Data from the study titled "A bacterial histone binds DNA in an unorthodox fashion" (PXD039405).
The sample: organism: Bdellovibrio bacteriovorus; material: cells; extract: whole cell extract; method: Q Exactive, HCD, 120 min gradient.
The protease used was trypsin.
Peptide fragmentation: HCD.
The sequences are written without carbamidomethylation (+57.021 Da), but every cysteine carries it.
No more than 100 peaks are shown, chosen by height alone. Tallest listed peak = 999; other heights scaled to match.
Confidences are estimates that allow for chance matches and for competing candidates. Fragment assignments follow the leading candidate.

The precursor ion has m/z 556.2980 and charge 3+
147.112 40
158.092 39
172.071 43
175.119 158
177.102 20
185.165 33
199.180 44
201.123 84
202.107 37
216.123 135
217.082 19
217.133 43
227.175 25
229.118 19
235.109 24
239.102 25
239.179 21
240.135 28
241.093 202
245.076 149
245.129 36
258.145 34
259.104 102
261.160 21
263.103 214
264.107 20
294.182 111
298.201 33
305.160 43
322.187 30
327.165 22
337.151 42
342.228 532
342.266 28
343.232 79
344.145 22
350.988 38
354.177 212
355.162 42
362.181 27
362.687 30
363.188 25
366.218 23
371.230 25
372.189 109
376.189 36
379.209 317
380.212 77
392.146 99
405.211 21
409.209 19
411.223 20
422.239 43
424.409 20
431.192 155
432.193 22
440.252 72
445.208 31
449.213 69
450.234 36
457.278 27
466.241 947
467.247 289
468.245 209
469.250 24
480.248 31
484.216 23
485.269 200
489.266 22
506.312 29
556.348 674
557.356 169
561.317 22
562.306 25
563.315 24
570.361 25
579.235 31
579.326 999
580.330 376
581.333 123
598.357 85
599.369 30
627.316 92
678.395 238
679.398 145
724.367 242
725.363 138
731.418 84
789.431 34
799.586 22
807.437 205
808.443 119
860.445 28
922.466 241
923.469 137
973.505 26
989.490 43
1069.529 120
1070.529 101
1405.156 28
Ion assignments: 579.326 is y5, 466.241 is y4, 580.330 is y5 isotope, 379.209 is y3, 467.247 is y4 isotope, 922.466 is y8, 678.395 is y6, 263.103 is FD internal, 354.177 is b4-H2O, 807.437 is y7, 241.093 is b3-H2O, 485.269 is b5, 175.119 is y1, 245.076 is DE internal, 679.398 is y6 isotope, 923.469 is y8 isotope, 581.333 is y5 2nd isotope, 1069.529 is y9, 808.443 is y7 isotope, 372.189 is b4, 259.104 is b3, 1070.529 is y9 isotope, 392.146 is FDE internal, 598.357 is b6, 201.123 is SL internal, 380.212 is y3 isotope, 449.213 is y4-NH3, 199.180 is LL-CO internal, 305.160 is y2-NH3, 989.490 is b9, 172.071 is b2, 355.162 is b4-NH3, 158.092 is y1-NH3, 376.189 is IFD internal, 789.431 is y7-H2O, 258.145 is GSL internal, 322.187 is y2, 240.135 is GSL-H2O internal, 860.445 is b8, 457.278 is a5, 362.181 is y3-NH3, 227.175 is LL internal, 371.230 is GSLL internal, 570.361 is a6, 235.109 is FD-CO internal, 344.145 is DEV internal, 561.317 is y5-H2O, 405.211 is ISGF internal, 261.160 is IF internal, 264.107 is FD internal isotope, 217.082 is DE-CO internal, 229.118 is EV internal
Putative peptide: NGSLLIFDEVISGFR
Chance of being right: 99%
Other candidates: nothing close
Chemical formula: C76H119N19O23 | Theoretical neutral mass: 1665.8726 Da | Precursor error: -0.3 ppm | Explained intensity: 65% | Cleavages seen: 13 of 14 | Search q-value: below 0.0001 | From protein: Glutamate-1-semialdehyde 2,1-aminomutase (hemL, Q6MHT9) | Location: 232-246 | Precursor neutral mass: 1665.872 Da | Stretches of unproven order: N1-G2